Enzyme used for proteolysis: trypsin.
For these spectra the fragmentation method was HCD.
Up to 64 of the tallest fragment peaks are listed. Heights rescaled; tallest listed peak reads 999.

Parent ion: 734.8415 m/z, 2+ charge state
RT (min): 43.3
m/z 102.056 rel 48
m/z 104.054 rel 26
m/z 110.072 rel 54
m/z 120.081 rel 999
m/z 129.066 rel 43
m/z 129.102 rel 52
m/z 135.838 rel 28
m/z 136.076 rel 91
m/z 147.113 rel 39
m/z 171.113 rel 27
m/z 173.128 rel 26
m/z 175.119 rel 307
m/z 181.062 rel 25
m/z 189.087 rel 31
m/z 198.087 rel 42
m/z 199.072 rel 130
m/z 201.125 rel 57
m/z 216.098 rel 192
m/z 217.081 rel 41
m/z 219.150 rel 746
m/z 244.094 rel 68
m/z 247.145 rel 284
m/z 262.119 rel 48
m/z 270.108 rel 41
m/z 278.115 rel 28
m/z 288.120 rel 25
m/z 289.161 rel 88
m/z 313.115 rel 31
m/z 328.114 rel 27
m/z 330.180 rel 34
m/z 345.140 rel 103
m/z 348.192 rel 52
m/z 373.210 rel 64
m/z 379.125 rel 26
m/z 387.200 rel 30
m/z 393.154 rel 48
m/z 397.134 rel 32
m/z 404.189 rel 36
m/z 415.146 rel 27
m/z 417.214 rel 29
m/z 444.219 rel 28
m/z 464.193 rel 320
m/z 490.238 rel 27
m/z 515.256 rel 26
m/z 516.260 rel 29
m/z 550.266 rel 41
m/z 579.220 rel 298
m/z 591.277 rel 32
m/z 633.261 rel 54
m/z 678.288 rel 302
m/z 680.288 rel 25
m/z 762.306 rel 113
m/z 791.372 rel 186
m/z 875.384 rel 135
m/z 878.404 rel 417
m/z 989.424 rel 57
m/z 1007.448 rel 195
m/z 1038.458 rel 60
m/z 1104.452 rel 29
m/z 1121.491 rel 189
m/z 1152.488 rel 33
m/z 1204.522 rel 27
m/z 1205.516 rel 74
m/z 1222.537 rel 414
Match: FVTNESLVDACDR
Chance of being right: 99%
Runners-up: none close
Modified residues: none | Chemical formula: C61H97N17O23S | Monoisotopic mass: 1467.6664 Da | Matched intensity: 78% | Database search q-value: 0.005 | Order taken from the database: F1-V2, C11-D12
Peak identities:
m/z 102.056 rel 48 id E immonium
m/z 104.054 rel 26 id ?
m/z 110.072 rel 54 id ?
m/z 120.081 rel 999 id F immonium
m/z 129.066 rel 43 id ?
m/z 129.102 rel 52 id ?
m/z 135.838 rel 28 id ?
m/z 136.076 rel 91 id ?
m/z 147.113 rel 39 id ?
m/z 171.113 rel 27 id ?
m/z 173.128 rel 26 id int VT-28
m/z 175.119 rel 307 id y_1
m/z 181.062 rel 25 id ?
m/z 189.087 rel 31 id int ES-28
m/z 198.087 rel 42 id int TN-18
m/z 199.072 rel 130 id int ES-18
m/z 201.125 rel 57 id int VT
m/z 216.098 rel 192 id int TN
m/z 217.081 rel 41 id int ES
m/z 219.150 rel 746 id a_2
m/z 244.094 rel 68 id int NE
m/z 247.145 rel 284 id b_2
m/z 262.119 rel 48 id ?
m/z 270.108 rel 41 id ?
m/z 278.115 rel 28 id ?
m/z 288.120 rel 25 id ?
m/z 289.161 rel 88 id ?
m/z 313.115 rel 31 id ?
m/z 328.114 rel 27 id ?
m/z 330.180 rel 34 id b_3-18
m/z 345.140 rel 103 id int TNE
m/z 348.192 rel 52 id b_3
m/z 373.210 rel 64 id ?
m/z 379.125 rel 26 id ?
m/z 387.200 rel 30 id ?
m/z 393.154 rel 48 id y_3
m/z 397.134 rel 32 id ?
m/z 404.189 rel 36 id ?
m/z 415.146 rel 27 id ?
m/z 417.214 rel 29 id ?
m/z 444.219 rel 28 id ?
m/z 464.193 rel 320 id y_4
m/z 490.238 rel 27 id ?
m/z 515.256 rel 26 id ?
m/z 516.260 rel 29 id ?
m/z 550.266 rel 41 id ?
m/z 579.220 rel 298 id y_5
m/z 591.277 rel 32 id b_5
m/z 633.261 rel 54 id ?
m/z 678.288 rel 302 id y_6
m/z 680.288 rel 25 id ?
m/z 762.306 rel 113 id ?
m/z 791.372 rel 186 id y_7
m/z 875.384 rel 135 id ?
m/z 878.404 rel 417 id y_8
m/z 989.424 rel 57 id ?
m/z 1007.448 rel 195 id y_9
m/z 1038.458 rel 60 id ?
m/z 1104.452 rel 29 id ?
m/z 1121.491 rel 189 id y_10
m/z 1152.488 rel 33 id ?
m/z 1204.522 rel 27 id y_11-18
m/z 1205.516 rel 74 id y_11-17
m/z 1222.537 rel 414 id y_11